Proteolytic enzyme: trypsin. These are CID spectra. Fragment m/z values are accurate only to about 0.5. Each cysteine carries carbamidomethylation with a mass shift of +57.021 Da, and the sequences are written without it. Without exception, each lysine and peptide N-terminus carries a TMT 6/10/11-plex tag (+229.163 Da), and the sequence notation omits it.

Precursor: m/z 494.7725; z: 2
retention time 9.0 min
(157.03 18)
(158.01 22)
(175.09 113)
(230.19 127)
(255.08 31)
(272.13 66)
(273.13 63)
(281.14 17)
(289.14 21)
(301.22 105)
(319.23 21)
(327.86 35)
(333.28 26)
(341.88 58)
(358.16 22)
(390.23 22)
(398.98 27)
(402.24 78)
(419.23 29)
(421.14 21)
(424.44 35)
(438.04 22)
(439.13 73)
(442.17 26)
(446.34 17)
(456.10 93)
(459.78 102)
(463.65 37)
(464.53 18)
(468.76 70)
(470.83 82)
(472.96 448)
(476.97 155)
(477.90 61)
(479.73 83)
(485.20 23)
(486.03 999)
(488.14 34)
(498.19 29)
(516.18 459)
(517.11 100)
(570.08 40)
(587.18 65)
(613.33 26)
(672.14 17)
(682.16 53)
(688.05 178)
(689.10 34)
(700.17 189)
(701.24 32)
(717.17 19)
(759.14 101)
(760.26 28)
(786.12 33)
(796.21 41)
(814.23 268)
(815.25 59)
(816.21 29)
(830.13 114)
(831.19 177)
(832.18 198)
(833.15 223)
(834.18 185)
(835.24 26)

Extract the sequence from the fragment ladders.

The precursor's neutral mass is 987.530 Da, given m/z 494.7725 and charge 2+.

y series from the C-terminal end, starting value H2O + H+ (19.018):
y1 175.09: +156.07 = R
y2 289.14: +114.05 = N
y4 472.96: +183.82 = a mass that would fit A + L/I, or P + S
y5 587.18: +114.22 = N
y6 688.05: +100.87 = T
What remains between the final y ion and the whole peptide (MH+)? 300.49 = A with the terminal +229.16

From the N-terminus, the b series, with one proton (1.007) as its origin:
b1 301.22: +300.21 = A with the terminal +229.16
b2 402.24: +101.02 = T
b3 516.18: +113.94 = N
b4 613.33: +97.15 = P
b5 700.17: +86.84 = S
b6 814.23: +114.06 = N
From the end of the b ladder to the whole peptide (MH+, less water): 156.30 = R

The matching sequence is ATNPSNR, which has a calculated mass of 987.530 Da.

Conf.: 99%
Marked peaks: 157.03 [y1-18], 158.01 [y1-17], 175.09 [y1], 289.14 [y2], 301.22 [b1], 402.24 [b2], 456.10 [y4-17], 472.96 [y4], 486.03 [precursor-18^2], 488.14 [a3], 498.19 [b3-18], 516.18 [b3], 517.11 [b3 13C], 570.08 [y5-17], 587.18 [y5], 613.33 [b4], 682.16 [b5-18], 688.05 [y6], 689.10 [y6 13C], 700.17 [b5], 701.24 [b5 13C], 796.21 [b6-18], 814.23 [b6], 815.25 [b6 13C]